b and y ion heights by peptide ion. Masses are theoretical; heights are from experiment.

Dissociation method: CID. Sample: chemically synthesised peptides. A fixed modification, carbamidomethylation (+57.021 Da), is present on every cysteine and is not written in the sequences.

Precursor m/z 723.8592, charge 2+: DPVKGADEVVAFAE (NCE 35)
(219.098, 12) "y2"
(312.155, 9) "b3"
(366.166, 15) "y3"
(437.203, 16) "y4"
(440.250, 7) "b4"
(456.227, 5) "b9 2+"
(497.272, 2) "b5"
(505.761, 10) "b10 2+"
(536.271, 17) "y5"
(541.280, 49) "b11 2+"
(568.309, 7) "b6"
(614.814, 100) "b12 2+"
(617.819, 5) "y12 2+"
(635.340, 8) "y6"
(650.333, 73) "b13 2+"
(666.346, 7) "y13 2+"
(683.336, 9) "b7"
(764.383, 4) "y7"
(812.378, 8) "b8"
(879.409, 3) "y8"
(911.447, 31) "b9"
(1007.468, 5) "y10"
(1010.515, 55) "b10"
(1081.552, 57) "b11"
(1135.563, 4) "y11"
(1228.621, 36) "b12"
(1299.658, 4) "b13"

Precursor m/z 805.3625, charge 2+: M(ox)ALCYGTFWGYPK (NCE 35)
(244.166, 12) "y2"
(332.164, 28) "b3"
(399.203, 3) "y6 2+"
(407.229, 16) "y3"
(449.727, 16) "y7 2+"
(464.250, 28) "y4"
(492.194, 14) "b4"
(559.769, 2) "y9 2+"
(639.784, 7) "y10 2+"
(650.330, 25) "y5"
(655.258, 27) "b5"
(696.326, 20) "y11 2+"
(712.279, 13) "b6"
(731.845, 7) "y12 2+"
(797.398, 39) "y6"
(898.446, 16) "y7"
(955.467, 90) "y8"
(960.395, 10) "b8"
(1118.531, 75) "y9"
(1146.475, 15) "b9"
(1203.496, 12) "b10"
(1278.561, 100) "y10"
(1366.559, 44) "b11"
(1391.645, 31) "y11"
(1462.682, 5) "y12"
(1463.612, 4) "b12"

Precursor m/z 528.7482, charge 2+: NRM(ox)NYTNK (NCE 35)
(261.156, 50) "y2"
(271.151, 17) "b2"
(362.203, 33) "y3"
(393.676, 17) "y6 2+"
(398.674, 17) "b6 2+"
(455.695, 33) "b7 2+"
(471.727, 17) "y7 2+"
(695.293, 83) "b5"
(796.341, 100) "b6"
(910.384, 83) "b7"

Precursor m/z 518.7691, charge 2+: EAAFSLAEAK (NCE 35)
(201.087, 2) "b2"
(218.150, 13) "y2"
(272.124, 3) "b3"
(347.193, 16) "y3"
(383.211, 10) "y7 2+"
(418.230, 47) "y4"
(419.193, 11) "b4"
(506.225, 1) "b5"
(531.314, 29) "y5"
(618.346, 100) "y6"
(619.309, 26) "b6"
(690.346, 2) "b7"
(765.414, 21) "y7"
(819.388, 1) "b8"
(836.451, 12) "y8"

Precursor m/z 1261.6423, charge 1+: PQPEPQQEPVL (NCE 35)
(452.214, 3) "b4"
(585.324, 1) "y5"
(677.325, 4) "b6"
(805.384, 9) "b7"
(810.436, 63) "y7"
(934.427, 62) "b8"
(1031.479, 2) "b9"
(1036.531, 100) "y9"
(1130.548, 23) "b10"
(1164.589, 2) "y10"

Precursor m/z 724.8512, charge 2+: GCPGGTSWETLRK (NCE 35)
(303.214, 1) "y2"
(517.346, 3) "y4"
(539.288, 1) "y9 2+"
(616.325, 100) "y11 2+"
(646.388, 3) "y5"
(651.798, 2) "b12 2+"
(696.340, 4) "y12 2+"
(832.468, 3) "y6"
(919.500, 5) "y7"
(1020.547, 2) "y8"
(1077.569, 2) "y9"
(1134.590, 2) "y10"
(1231.643, 14) "y11"
(1302.590, 2) "b12"

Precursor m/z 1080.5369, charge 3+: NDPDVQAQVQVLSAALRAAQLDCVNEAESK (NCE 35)
(541.225, 14) "b5"
(669.284, 5) "b6"
(740.321, 5) "b7"
(795.881, 10) "y14 2+"
(868.380, 5) "b8"
(887.941, 5) "y16 2+"
(923.460, 10) "y17 2+"
(936.409, 10) "y8"
(966.976, 14) "y18 2+"
(967.448, 19) "b9"
(1023.518, 10) "y19 2+"
(1038.545, 10) "b20 2+"
(1051.436, 10) "y9"
(1137.081, 33) "y21 2+"
(1186.616, 33) "y22 2+"
(1250.645, 38) "y23 2+"
(1286.163, 67) "y24 2+"
(1292.579, 5) "y11"
(1350.193, 100) "y25 2+"
(1399.727, 14) "y26 2+"

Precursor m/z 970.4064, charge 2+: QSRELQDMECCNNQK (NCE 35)
(372.199, 2) "b3"
(389.214, 4) "y3"
(501.242, 3) "b4"
(503.257, 3) "y4"
(614.326, 4) "b5"
(663.288, 5) "y5"
(742.384, 18) "b6"
(776.303, 3) "b12 2+"
(784.811, 3) "y12 2+"
(823.319, 25) "y6"
(857.411, 54) "b7"
(862.861, 13) "y13 2+"
(897.354, 23) "b14 2+"
(906.377, 52) "y14 2+"
(952.361, 100) "y7"
(988.452, 8) "b8"
(1083.402, 69) "y8"
(1117.494, 25) "b9"
(1198.429, 12) "y9"
(1277.525, 5) "b10"
(1326.487, 2) "y10"
(1437.556, 4) "b11"
(1439.571, 6) "y11"
(1551.599, 8) "b12"
(1568.614, 4) "y12"
(1665.641, 3) "b13"
(1793.700, 1) "b14"

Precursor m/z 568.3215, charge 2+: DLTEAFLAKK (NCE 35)
(229.118, 12) "b2"
(275.208, 8) "y2"
(303.702, 2) "y5 2+"
(330.166, 12) "b3"
(339.221, 2) "y6 2+"
(346.245, 13) "y3"
(403.742, 8) "y7 2+"
(454.266, 100) "y8 2+"
(459.329, 33) "y4"
(510.808, 79) "y9 2+"
(530.246, 13) "b5"
(606.397, 31) "y5"
(677.434, 65) "y6"
(790.398, 10) "b7"
(806.477, 40) "y7"
(861.435, 12) "b8"
(907.525, 63) "y8"
(989.530, 10) "b9"

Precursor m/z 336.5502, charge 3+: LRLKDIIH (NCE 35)
(156.077, 100) "y1"
(191.626, 4) "y3 2+"
(249.140, 19) "y4 2+"
(256.189, 19) "b4 2+"
(269.161, 57) "y2"
(270.192, 68) "b2"
(313.187, 62) "y5 2+"
(369.729, 5) "y6 2+"
(370.245, 41) "b6 2+"
(382.245, 42) "y3"
(383.277, 35) "b3"
(426.787, 57) "b7 2+"
(447.780, 30) "y7 2+"
(497.272, 77) "y4"
(511.371, 32) "b4"
(625.367, 4) "y5"
(626.398, 8) "b5"
(739.482, 4) "b6"

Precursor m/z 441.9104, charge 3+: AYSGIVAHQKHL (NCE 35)
(235.108, 15) "b2"
(269.161, 2) "y2"
(322.140, 2) "b3"
(367.209, 1) "y6 2+"
(416.743, 3) "y7 2+"
(473.285, 1) "y8 2+"
(501.796, 9) "y9 2+"
(545.312, 100) "y10 2+"
(596.815, 2) "b11 2+"
(626.844, 6) "y11 2+"

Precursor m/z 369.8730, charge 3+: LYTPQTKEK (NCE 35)
(277.155, 22) "b2"
(416.232, 100) "y7 2+"
(416.732, 43) "b7 2+"
(481.253, 2) "b8 2+"
(497.764, 39) "y8 2+"

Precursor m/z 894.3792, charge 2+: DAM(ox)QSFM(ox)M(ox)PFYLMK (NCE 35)
(278.153, 13) "y2"
(334.107, 8) "b3"
(391.237, 48) "y3"
(462.165, 10) "b4"
(473.232, 2) "y7 2+"
(546.750, 1) "y8 2+"
(549.197, 14) "b5"
(554.301, 37) "y4"
(620.284, 3) "y9 2+"
(696.266, 9) "b6"
(701.369, 7) "y5"
(727.829, 14) "y11 2+"
(798.422, 100) "y6"
(801.347, 46) "y12 2+"
(836.866, 25) "y13 2+"
(843.301, 25) "b7"
(945.457, 43) "y7"
(990.337, 45) "b8"
(1087.389, 11) "b9"
(1092.493, 57) "y8"
(1234.458, 19) "b10"
(1239.561, 52) "y9"
(1326.593, 53) "y10"
(1397.521, 52) "b11"
(1454.652, 19) "y11"
(1510.605, 32) "b12"
(1641.646, 27) "b13"

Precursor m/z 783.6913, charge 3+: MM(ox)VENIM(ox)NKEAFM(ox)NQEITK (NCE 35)
(248.160, 2) "y2"
(279.083, 6) "b2"
(361.245, 3) "y3"
(378.152, 4) "b3"
(440.216, 2) "y7 2+"
(490.287, 3) "y4"
(507.194, 3) "b4"
(513.750, 4) "y8 2+"
(549.268, 5) "y9 2+"
(562.251, 2) "b9 2+"
(613.790, 2) "y10 2+"
(618.346, 8) "y5"
(621.237, 4) "b5"
(626.772, 6) "b10 2+"
(662.291, 11) "b11 2+"
(677.837, 7) "y11 2+"
(732.389, 16) "y6"
(734.321, 7) "b6"
(734.859, 17) "y12 2+"
(735.825, 10) "b12 2+"
(808.376, 18) "y13 2+"
(809.343, 8) "b13 2+"
(864.918, 7) "y14 2+"
(866.364, 4) "b14 2+"
(879.424, 11) "y7"
(881.357, 4) "b7"
(921.940, 24) "y15 2+"
(930.393, 6) "b15 2+"
(986.461, 42) "y16 2+"
(994.915, 2) "b16 2+"
(995.399, 9) "b8"
(1026.492, 12) "y8"
(1035.995, 100) "y17 2+"
(1051.457, 14) "b17 2+"
(1097.530, 6) "y9"
(1101.981, 6) "b18 2+"
(1109.513, 11) "y18 2+"
(1123.495, 1) "b9"
(1226.572, 3) "y10"
(1252.537, 1) "b10"
(1323.574, 3) "b11"
(1470.643, 1) "b12"